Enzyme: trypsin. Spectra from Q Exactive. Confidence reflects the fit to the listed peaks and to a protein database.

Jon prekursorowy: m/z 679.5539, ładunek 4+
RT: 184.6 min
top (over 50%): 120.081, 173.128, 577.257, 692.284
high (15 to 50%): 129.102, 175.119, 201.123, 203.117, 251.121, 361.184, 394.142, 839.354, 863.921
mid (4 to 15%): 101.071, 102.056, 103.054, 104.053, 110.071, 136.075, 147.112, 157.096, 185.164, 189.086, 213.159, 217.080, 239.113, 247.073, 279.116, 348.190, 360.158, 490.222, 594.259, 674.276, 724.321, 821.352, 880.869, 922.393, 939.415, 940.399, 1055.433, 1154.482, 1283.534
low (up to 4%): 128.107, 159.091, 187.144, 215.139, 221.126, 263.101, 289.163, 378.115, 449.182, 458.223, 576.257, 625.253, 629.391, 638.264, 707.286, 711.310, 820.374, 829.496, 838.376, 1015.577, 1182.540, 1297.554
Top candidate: TVFMDMLVEQTHEVDTFDSEGER, almost certain
Formula: C115H175N29O43S2
Monoisotopic mass: 2714.1840 Da
Backbone bonds with an ion: 14 of 22
Observed mass: 2714.186 Da
Peak assignments:
101.07,imm Q
102.06,imm E
104.05,imm M
110.07,imm H
120.08,imm F
173.13,a2
175.12,y1
185.16,LV-CO internal
189.09,DT-CO internal
201.12,b2
213.16,LV internal
217.08,DT internal
239.11,TH internal
247.07,MD internal
251.12,FM-CO internal
263.10,FD internal
279.12,FM internal
348.19,b3
360.16,DML internal
361.18,y3
378.12,MDM internal
394.14,FMD internal
458.22,VEQT internal
490.22,y4
576.26,b5-H2O
577.26,y5
594.26,b5
674.28,y6-H2O
692.28,y6
707.29,b6-H2O
820.37,b7-H2O
821.35,y7-H2O
838.38,b7
839.35,y7
880.87,y15-H2O 2+
922.39,y8-H2O
939.42,y16 2+
940.40,y8
1055.43,y9
1154.48,y10
1283.53,y11